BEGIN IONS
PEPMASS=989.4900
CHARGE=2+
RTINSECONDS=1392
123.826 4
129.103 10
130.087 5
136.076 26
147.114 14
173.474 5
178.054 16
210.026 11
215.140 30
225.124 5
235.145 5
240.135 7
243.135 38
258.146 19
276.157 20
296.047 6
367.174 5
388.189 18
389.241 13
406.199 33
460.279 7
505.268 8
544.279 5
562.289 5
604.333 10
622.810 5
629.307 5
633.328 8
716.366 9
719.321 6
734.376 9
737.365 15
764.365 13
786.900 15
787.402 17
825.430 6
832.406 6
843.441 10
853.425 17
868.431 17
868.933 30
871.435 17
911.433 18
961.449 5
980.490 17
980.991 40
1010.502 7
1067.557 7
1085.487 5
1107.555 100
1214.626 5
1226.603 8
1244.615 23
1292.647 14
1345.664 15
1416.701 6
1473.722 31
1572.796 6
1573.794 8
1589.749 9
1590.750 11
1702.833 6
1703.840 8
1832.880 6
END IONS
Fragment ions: 147.114 is y1; 276.157 is y2; 389.241 is y3; 460.279 is y4; 604.333 is y6; 764.365 is y7; 911.433 is y8; 1010.502 is y9; 1107.555 is y10; 1244.615 is y11; 622.810 is y11^2; 1345.664 is y12; 1416.701 is y13; 1473.722 is y14; 737.365 is y14^2; 1572.796 is y15; 786.900 is y15^2; 868.431 is y16^2; 243.135 is b2; 406.199 is b3; 505.268 is b4; 562.289 is b5; 633.328 is b6; 734.376 is b7; 871.435 is b8; 1067.557 is b10; 1214.626 is b11; 1589.749 is b15; 1702.833 is b16; 129.103 is y1-H2O; 130.087 is y1-NH3; 258.146 is y2-H2O; 1226.603 is y11-H2O; 225.124 is b2-H2O; 388.189 is b3-H2O; 544.279 is b5-H2O; 716.366 is b7-H2O; 853.425 is b8-H2O; 215.140 is a2; 843.441 is a8; 980.490 is p-H2O^2; 367.174 is internal GATH; 136.076 is Y immonium; 787.402 is y15^2 isotope; 868.933 is y16^2 isotope; 1573.794 is y15 isotope; 1590.750 is b15 isotope; 1703.840 is b16 isotope
Putative peptide: EIYVGATHPVFC[Carbamidomethyl]GSAIEK
Chance of being right: 0.99
Competing matches: none
Modifications: carbamidomethylation on C12
Chemical formula: C89H136N22O27S
Theoretical neutral mass: 1976.9666 Da
Share of listed intensity explained: 83%
Backbone bonds with an ion: 15 of 17
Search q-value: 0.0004
Organism: Kuenenia stuttgartiensis
Neutral mass: 1976.965 Da
Stretches of unproven order: E1-I2, G13-S14

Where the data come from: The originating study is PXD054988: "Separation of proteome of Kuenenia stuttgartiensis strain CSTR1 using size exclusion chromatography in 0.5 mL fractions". Sample source (organism): Candidatus Kuenenia stuttgartensis. French press lysis, SEC (Superdex 200, 100 mM ammonium bicarbonate), GAPDH internal standard, DTT/IAA, trypsin digestion, C18 desalting, nano-LC-MS/MS on Orbitrap Fusion, 60 min gradient. Digested with trypsin. MS2 spectra: HCD, acquired on Orbitrap Fusion.